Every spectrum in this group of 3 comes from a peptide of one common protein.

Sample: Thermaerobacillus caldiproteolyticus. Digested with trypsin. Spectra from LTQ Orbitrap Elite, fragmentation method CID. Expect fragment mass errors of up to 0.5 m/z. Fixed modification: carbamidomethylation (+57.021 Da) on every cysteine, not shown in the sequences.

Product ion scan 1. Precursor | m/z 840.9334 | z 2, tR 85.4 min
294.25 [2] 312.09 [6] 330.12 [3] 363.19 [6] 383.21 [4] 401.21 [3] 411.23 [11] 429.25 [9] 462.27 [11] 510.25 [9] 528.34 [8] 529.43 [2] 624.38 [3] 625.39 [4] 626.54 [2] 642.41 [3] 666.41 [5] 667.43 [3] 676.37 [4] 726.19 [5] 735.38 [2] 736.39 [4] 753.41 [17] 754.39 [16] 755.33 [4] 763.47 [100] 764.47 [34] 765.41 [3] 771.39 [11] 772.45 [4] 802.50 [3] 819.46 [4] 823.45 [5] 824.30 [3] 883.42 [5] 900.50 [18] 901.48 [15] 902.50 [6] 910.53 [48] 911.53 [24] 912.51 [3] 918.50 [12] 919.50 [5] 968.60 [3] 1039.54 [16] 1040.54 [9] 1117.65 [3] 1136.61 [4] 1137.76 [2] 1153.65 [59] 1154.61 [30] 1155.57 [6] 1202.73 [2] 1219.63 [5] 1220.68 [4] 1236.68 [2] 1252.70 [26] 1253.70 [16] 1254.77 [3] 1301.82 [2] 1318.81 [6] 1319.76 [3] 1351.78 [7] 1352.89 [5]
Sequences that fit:
- ETVVVNEFPGFVTSR	confident
Annotated peaks:
763.47  y7
1153.65  y10
910.53  y8
764.47  y7 13C
1154.61  y10 13C
1252.70  y11
911.53  y8 13C
900.50  b8-H2O
753.41  b7-H2O
1253.70  y11 13C
1039.54  y9
918.50  b8
462.27  y4
771.39  b7
411.23  b4-H2O
510.25  b5-H2O
429.25  b4
1040.54  y9 13C
528.34  b5
1351.78  y12
363.19  y3
1318.81  b12
919.50  b8 13C
1219.63  b11
666.41  y6
1352.89  y12 13C
1220.68  b11 13C
625.39  b6-NH3
772.45  b7 13C
1136.61  y10-NH3
676.37  y12++
1319.76  b12 13C
330.12  b3
401.21  a4
642.41  b6
624.38  b6-H2O
667.43  y6 13C
529.43  b5 13C
1137.76  y10-NH3 13C

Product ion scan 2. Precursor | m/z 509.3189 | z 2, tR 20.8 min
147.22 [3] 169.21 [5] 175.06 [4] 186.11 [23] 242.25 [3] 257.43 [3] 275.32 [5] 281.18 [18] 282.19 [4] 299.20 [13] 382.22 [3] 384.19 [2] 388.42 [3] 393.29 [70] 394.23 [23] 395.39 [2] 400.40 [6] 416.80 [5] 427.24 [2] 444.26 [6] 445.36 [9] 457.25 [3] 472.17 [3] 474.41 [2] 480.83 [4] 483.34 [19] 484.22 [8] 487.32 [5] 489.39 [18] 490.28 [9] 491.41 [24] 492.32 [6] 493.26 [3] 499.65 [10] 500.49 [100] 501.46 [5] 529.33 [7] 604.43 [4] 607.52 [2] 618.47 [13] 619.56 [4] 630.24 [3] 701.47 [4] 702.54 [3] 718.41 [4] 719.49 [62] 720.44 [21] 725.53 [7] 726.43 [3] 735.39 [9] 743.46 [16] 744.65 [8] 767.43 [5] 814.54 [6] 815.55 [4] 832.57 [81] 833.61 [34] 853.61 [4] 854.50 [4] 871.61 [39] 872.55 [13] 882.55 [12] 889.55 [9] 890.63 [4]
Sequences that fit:
- GKLTETLKK	confident
Annotated peaks:
500.49  prec-H2O++
832.57  y7
719.49  y6
871.61  b8
833.61  y7 13C
186.11  b2
720.44  y6 13C
281.18  b3-H2O
489.39  y4
743.46  b7
872.55  b8 13C
618.47  y5
299.20  b3
744.65  b7 13C
529.33  b5
725.53  b7-H2O
400.40  b4
814.54  y7-H2O
416.80  y7++
275.32  y2
169.21  b2-NH3
853.61  b8-H2O
701.47  y6-H2O
480.83  y8++
619.56  y5 13C
382.22  b4-H2O
388.42  y3
147.22  y1

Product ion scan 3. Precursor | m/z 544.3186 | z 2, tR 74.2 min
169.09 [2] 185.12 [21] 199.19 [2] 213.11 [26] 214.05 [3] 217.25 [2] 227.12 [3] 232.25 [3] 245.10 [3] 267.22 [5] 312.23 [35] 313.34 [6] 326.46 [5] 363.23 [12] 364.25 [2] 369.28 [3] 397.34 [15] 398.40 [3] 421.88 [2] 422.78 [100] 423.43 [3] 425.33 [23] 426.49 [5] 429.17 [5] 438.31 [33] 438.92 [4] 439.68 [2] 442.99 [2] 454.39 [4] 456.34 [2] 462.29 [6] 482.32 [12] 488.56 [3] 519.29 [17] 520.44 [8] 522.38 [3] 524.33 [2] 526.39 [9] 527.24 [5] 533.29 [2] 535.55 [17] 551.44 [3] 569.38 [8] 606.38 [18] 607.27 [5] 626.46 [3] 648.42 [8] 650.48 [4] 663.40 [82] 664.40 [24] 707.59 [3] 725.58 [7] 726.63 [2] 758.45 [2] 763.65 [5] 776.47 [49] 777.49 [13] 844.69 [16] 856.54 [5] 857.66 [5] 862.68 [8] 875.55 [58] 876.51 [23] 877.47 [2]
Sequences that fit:
- IVVIGSGVMGR	confident
Annotated peaks:
663.40  y7
875.55  y9
776.47  y8
312.23  b3
438.31  y9++
213.11  b2
664.40  y7 13C
425.33  b4
876.51  y9 13C
185.12  a2
606.38  y6
519.29  y5
535.55  prec-H2O++
397.34  a4
777.49  y8 13C
363.23  y3
482.32  b5
569.38  b6
725.58  b8
462.29  y4
856.54  b9
426.49  b4 13C
607.27  y6 13C
454.39  a5
551.44  b6-H2O
232.25  y2
626.46  b7
726.63  b8 13C
758.45  y8-H2O
364.25  y3 13C

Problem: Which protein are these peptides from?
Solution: 3-hydroxybutyryl-CoA dehydrogenase (HNR31_001948, A0A7V9Z755).

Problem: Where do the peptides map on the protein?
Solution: IVVIGSGVMGR (5-15), GKLTETLKK (56-64), ETVVVNEFPGFVTSR (177-191).

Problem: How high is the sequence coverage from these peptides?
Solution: 35/285 residues (12%).